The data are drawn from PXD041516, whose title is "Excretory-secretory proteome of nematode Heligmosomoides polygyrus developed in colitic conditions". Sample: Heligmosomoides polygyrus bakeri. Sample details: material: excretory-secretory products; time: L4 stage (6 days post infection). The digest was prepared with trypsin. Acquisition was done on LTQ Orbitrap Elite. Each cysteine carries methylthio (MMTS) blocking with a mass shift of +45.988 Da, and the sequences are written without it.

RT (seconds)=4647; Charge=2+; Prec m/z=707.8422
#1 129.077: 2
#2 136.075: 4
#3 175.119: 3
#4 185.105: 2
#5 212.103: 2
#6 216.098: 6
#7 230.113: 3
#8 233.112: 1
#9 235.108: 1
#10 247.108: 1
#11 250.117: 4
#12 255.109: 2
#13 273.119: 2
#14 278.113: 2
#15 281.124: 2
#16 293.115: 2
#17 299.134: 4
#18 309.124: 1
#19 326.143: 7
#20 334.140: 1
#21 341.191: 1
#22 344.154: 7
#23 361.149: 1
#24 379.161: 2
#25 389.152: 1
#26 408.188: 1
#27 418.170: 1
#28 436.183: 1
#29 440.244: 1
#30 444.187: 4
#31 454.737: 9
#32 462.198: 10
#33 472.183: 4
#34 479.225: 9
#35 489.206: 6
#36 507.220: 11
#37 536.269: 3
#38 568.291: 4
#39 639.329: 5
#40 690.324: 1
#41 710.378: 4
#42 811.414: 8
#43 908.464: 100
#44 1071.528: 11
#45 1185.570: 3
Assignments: 175.119 [y1+], 568.291 [y4+], 639.329 [y5+], 811.414 [y7+], 908.464 [y8+], 454.737 [y8++], 1071.528 [y9+], 536.269 [y9++], 1185.570 [y10+], 230.113 [b3+], 344.154 [b4+], 507.220 [b5+], 212.103 [b3-H2O+], 326.143 [b4-H2O+], 489.206 [b5-H2O+], 479.225 [a5+], 216.098 [int TN], 250.117 [int NY-CO], 255.109 [int GTN-H2O], 273.119 [int GTN], 278.113 [int NY], 361.149 [int TNY-H2O], 379.161 [int TNY], 436.183 [int GTNY], 136.075 [immonium Y]
Likeliest peptide: AGTNYPTAAVMYR
P(correct): 99%
Competing matches: none
PTMs: none | Molecular formula: C62H95N17O19S | Theoretical neutral mass: 1413.6711 Da | Explained intensity: 82% | Backbone bonds with an ion: 7 of 12 | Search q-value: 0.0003 | Measured neutral mass: 1413.670 Da | Order not fixed by the main ion series: A1-T3, T7-A8, V10-Y12